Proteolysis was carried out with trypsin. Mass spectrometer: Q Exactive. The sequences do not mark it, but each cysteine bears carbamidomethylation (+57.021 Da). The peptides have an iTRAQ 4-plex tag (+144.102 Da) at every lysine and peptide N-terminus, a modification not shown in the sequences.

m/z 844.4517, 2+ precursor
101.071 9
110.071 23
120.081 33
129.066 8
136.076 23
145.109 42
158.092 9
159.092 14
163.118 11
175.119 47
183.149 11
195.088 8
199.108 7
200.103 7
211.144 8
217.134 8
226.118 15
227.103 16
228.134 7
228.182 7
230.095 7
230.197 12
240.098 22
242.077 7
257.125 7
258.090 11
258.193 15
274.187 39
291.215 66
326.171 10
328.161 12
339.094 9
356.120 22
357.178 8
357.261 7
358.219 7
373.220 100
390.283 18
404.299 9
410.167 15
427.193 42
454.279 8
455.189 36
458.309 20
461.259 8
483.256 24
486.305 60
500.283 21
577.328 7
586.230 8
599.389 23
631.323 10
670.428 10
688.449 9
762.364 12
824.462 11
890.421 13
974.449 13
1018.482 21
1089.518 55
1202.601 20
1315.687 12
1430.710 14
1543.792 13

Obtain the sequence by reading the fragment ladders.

From precursor m/z 844.4517 and charge 2+, the neutral mass comes to 1686.889 Da.

y series from the C-terminal end, starting value H2O + H+ (19.018):
y1 175.119: +156.101 = R
y2 274.187: +99.068 = V
y4 500.283: +226.096 = possibly E + P
y5 631.323: +131.040 = M
y6 762.364: +131.041 = M
y7 890.421: +128.057 = Q
y8 1018.482: +128.061 = Q
y9 1089.518: +71.036 = A
y10 1202.601: +113.083 = L/I
y11 1315.687: +113.086 = L/I
y12 1430.710: +115.023 = D
Going from the last y ion to the whole peptide (MH+): 257.19 = L/I with the terminal +144.10

b series | from N-terminus | start H+ (1.007):
b1 258.193: +257.186 = L/I with the terminal +144.10
b2 373.220: +115.027 = D
b3 486.305: +113.085 = L/I
b4 599.389: +113.084 = L/I
b5 670.428: +71.039 = A

What the steps support is LDLLAQQMM[gap 226.096]VR; they leave the rest open. L = Leu or Ile.

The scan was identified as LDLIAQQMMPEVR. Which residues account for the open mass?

226.096 = PE (calculated 226.095)
Total: 1686.892 Da calculated, 1686.889 Da from the precursor.

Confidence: high, 99%
Peak identities: 373.22 -> b(2), 486.31 -> b(3), 1089.52 -> y(9), 175.12 -> y(1), 145.11 -> whole tag, 274.19 -> y(2), 483.26 -> y(4)-17, 599.39 -> b(4), 500.28 -> y(4), 1018.48 -> y(8), 458.31 -> a(3), 1202.60 -> y(10), 227.10 -> internal PE, 258.19 -> b(1), 1430.71 -> y(12), 890.42 -> y(7), 1315.69 -> y(11), 762.36 -> y(6), 328.16 -> internal AQQ, 230.20 -> a(1), 326.17 -> internal PEV, 631.32 -> y(5), 670.43 -> b(5), 158.09 -> y(1)-17, 101.07 -> Q immonium, 199.11 -> internal PE-28, 257.13 -> internal QQ, 200.10 -> internal AQ